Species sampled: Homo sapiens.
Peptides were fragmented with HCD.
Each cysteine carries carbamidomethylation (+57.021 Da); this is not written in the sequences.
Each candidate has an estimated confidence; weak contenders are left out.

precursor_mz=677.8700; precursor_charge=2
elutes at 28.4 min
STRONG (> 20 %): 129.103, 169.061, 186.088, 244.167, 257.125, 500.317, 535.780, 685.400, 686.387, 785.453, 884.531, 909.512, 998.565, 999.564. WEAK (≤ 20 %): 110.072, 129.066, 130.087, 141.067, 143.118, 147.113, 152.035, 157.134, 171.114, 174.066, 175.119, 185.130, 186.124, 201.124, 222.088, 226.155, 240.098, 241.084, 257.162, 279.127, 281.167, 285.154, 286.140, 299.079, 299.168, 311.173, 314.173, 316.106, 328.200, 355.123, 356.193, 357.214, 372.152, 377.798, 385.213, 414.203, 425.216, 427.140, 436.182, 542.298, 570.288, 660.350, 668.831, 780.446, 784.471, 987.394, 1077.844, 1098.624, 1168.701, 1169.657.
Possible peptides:
1) GQAVDVVGQ(+0.98)AGKPK | 99%
PTMs: deamidation on Q9
Precursor mass error: +0.2 ppm
Explained intensity: 61%
Bond coverage: 9 of 13
What each peak is:
257.125  b(3)
186.088  b(2)
129.103  y(1)-H2O
686.387  y(7)
785.453  y(8)
244.167  y(2)
169.061  b(2)-NH3
500.317  y(5)
884.531  y(9)
286.140  internal-AVD
147.113  y(1)
1098.624  y(11)
570.288  b(6)
186.124  internal-GK
257.162  internal-AGK
240.098  b(3)-NH3
328.200  a(4)
1169.657  y(12)
226.155  y(2)-H2O
130.087  y(1)-NH3
171.114  internal-AV
542.298  a(6)
356.193  b(4)
314.173  internal-VDV
414.203  internal-QAVD
129.066  internal-AG
143.118  internal-AV-CO